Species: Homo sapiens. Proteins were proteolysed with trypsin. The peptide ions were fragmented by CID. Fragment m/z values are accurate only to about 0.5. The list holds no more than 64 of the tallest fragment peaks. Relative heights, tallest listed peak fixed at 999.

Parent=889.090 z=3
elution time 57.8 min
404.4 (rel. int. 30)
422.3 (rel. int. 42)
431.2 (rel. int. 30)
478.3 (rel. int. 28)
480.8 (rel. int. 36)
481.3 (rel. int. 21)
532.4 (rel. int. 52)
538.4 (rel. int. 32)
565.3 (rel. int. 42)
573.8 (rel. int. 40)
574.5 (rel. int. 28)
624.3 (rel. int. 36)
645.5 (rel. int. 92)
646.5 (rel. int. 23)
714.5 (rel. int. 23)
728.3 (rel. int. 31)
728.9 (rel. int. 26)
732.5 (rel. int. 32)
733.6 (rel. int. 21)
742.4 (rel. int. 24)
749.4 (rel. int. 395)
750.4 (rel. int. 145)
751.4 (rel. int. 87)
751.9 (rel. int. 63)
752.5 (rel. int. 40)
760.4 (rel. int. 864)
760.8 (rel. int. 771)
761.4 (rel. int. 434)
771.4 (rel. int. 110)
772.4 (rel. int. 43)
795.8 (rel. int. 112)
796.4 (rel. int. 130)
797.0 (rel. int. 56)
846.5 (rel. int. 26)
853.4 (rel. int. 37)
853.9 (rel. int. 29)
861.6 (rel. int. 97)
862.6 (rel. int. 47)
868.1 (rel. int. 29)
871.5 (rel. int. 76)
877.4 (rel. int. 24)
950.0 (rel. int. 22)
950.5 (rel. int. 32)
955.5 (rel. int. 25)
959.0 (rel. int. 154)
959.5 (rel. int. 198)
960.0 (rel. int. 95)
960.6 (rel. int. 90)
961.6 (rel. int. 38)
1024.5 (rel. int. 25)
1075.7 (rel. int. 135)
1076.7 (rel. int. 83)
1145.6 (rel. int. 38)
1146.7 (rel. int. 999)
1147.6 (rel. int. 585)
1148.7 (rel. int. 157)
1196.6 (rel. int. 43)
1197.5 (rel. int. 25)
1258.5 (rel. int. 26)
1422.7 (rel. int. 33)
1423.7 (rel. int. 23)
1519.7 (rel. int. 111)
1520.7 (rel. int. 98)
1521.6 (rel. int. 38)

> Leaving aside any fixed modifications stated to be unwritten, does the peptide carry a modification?
Yes, it carries a TMTpro tag on the N-terminus and oxidation on M15.

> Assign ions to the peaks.
478.3: y4
565.3: y5
749.4: y7
1024.5: y9
1196.6: y11
1422.7: y13
1519.7: y14
760.4: y14++
795.8: y15++
853.4: y16++
404.4: b1
532.4: b2
645.5: b3
732.5: b4
861.6: b5
1075.7: b7
1146.7: b8
714.5: b4-H2O
646.5: b3 isotope
750.4: y7 isotope
862.6: b5 isotope
1076.7: b7 isotope
1147.6: b8 isotope
1197.5: y11 isotope
1423.7: y13 isotope
1520.7: y14 isotope

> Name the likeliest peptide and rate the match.
(+304.21)-VQISEVDAPPEGDQM(+15.99)PSSTDSR
Confidence: 99%
Competing matches: none close

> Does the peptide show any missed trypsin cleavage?
No site was missed.